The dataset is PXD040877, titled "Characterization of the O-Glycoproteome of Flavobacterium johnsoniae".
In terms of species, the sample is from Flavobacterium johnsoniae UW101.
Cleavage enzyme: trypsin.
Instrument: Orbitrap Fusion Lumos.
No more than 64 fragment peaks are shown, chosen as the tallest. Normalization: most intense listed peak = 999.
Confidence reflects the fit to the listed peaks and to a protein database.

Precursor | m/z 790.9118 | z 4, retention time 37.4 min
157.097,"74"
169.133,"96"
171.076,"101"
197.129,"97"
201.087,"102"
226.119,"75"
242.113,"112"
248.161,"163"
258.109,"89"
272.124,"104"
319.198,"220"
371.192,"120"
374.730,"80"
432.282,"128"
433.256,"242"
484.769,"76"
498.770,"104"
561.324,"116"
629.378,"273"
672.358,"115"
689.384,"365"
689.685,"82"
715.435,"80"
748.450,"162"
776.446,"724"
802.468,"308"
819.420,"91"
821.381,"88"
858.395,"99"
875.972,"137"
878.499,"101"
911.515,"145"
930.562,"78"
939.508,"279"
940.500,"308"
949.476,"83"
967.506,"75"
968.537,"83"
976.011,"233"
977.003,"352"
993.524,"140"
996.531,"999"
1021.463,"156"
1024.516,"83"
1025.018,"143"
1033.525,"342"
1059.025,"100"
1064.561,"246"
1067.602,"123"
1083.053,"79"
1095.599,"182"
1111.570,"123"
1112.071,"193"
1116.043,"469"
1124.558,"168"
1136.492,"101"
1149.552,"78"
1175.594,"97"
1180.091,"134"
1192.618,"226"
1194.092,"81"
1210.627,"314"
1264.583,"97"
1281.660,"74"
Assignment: LYRPVFYGVDAETGRLDYDKIQEIATK [0.99]
Mods: none
Molecular formula: C144H222N36O44
Precursor error: -1.9 ppm
Matched intensity: 79%
Bond coverage: 17 of 26
From protein: Serine hydroxymethyltransferase (glyA, A5FEF4)
Protein positions: 131-157
Protein's organism: Flavobacterium johnsoniae
Measured neutral mass: 3159.618 Da
Residues the ladder does not order: L1-R3, P4-V5, T13-D17, Y18-D19, T26-K27
Annotation: internal GV = 157.097 | internal PV-CO = 169.133 | internal PV = 197.129 | internal AE = 201.087 | y2 = 248.161 | internal QE = 258.109 | internal GVD = 272.124 | y3 = 319.198 | internal IQE = 371.192 | y4 = 432.282 | b3 = 433.256 | b8^2 = 498.770 | y5 = 561.324 | b5 = 629.378 | y6-NH3 = 672.358 | y6 = 689.384 | a6 = 748.450 | b6 = 776.446 | y7 = 802.468 | y15^2 = 875.972 | a7 = 911.515 | y8 = 930.562 | b7 = 939.508 | y16^2 = 940.500 | y17-NH3^2 = 967.506 | a8 = 968.537 | y17^2 = 976.011 | b17^2 = 977.003 | b8 = 996.531 | y18-H2O^2 = 1024.516 | y18-NH3^2 = 1025.018 | y18^2 = 1033.525 | a9 = 1067.602 | y19^2 = 1083.053 | b9 = 1095.599 | y20^2 = 1111.570 | y20^2+i = 1112.071 | b19^2 = 1116.043 | b20^2 = 1180.091 | b10-H2O = 1192.618 | b10 = 1210.627 | b11 = 1281.660
Further peaks fit a co-eluting peptide: TSAEQADYLAELAAK, 2+, precursor 790.89. Ions: y7 = 715.435 | y8 = 878.499 | y9 = 993.524 | y10 = 1064.561